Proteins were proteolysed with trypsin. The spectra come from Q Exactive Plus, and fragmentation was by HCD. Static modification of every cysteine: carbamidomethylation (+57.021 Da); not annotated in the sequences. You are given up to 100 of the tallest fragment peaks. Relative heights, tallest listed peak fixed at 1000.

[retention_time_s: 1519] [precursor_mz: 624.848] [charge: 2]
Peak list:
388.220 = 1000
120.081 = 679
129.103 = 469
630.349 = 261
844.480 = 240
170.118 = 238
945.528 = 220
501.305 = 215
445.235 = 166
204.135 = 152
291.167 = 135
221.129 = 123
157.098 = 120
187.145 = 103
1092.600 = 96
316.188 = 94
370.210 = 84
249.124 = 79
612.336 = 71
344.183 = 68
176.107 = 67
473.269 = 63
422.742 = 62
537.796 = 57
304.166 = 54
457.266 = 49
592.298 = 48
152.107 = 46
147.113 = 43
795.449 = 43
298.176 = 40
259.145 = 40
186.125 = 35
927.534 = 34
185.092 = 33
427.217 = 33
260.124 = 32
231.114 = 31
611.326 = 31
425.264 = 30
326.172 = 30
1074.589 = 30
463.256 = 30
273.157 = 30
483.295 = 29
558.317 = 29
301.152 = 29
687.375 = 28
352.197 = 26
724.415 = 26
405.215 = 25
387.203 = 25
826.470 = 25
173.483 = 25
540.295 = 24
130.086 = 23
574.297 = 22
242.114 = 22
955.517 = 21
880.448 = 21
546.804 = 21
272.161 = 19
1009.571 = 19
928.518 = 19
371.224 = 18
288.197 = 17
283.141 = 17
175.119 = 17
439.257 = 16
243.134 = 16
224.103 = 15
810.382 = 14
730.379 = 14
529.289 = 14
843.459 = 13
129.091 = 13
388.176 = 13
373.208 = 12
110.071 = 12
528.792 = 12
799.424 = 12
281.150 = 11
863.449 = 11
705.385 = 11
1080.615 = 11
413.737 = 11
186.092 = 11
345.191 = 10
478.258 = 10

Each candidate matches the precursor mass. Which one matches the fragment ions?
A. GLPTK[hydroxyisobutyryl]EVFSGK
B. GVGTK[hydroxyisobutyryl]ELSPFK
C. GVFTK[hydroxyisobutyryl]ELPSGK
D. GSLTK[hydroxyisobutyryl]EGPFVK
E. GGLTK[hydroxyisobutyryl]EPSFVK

C fits best.

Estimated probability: 90%
Ions assigned: 147.113 -> y1, 204.135 -> y2, 291.167 -> y3, 388.220 -> y4, 501.305 -> y5, 630.349 -> y6, 844.480 -> y7, 422.742 -> y7(2+), 945.528 -> y8, 473.269 -> y8(2+), 1092.600 -> y9, 546.804 -> y9(2+), 157.098 -> b2, 304.166 -> b3, 405.215 -> b4, 130.086 -> y1-NH3, 186.125 -> y2-H2O, 273.157 -> y3-H2O, 370.210 -> y4-H2O, 483.295 -> y5-H2O, 612.336 -> y6-H2O, 826.470 -> y7-H2O, 413.737 -> y7-H2O(2+), 1074.589 -> y9-H2O, 537.796 -> y9-H2O(2+), 387.203 -> b4-H2O, 730.379 -> b6-H2O, 843.459 -> b7-H2O, 129.103 -> a2, 185.092 -> int. PS, 221.129 -> int. FT-CO, 224.103 -> int. PSG-H2O, 231.114 -> int. FT-H2O, 242.114 -> int. PSG, 243.134 -> int. EL, 249.124 -> int. FT, 298.176 -> int. LPS, 316.188 -> int. TK[hydroxyisobutyryl], 326.172 -> int. K[hydroxyisobutyryl]E-H2O, 344.183 -> int. K[hydroxyisobutyryl]E, 427.217 -> int. ELPS, 439.257 -> int. K[hydroxyisobutyryl]EL-H2O, 457.266 -> int. K[hydroxyisobutyryl]EL, 463.256 -> int. FTK[hydroxyisobutyryl], 558.317 -> int. TK[hydroxyisobutyryl]EL, 592.298 -> int. FTK[hydroxyisobutyryl]E, 120.081 -> imm(F)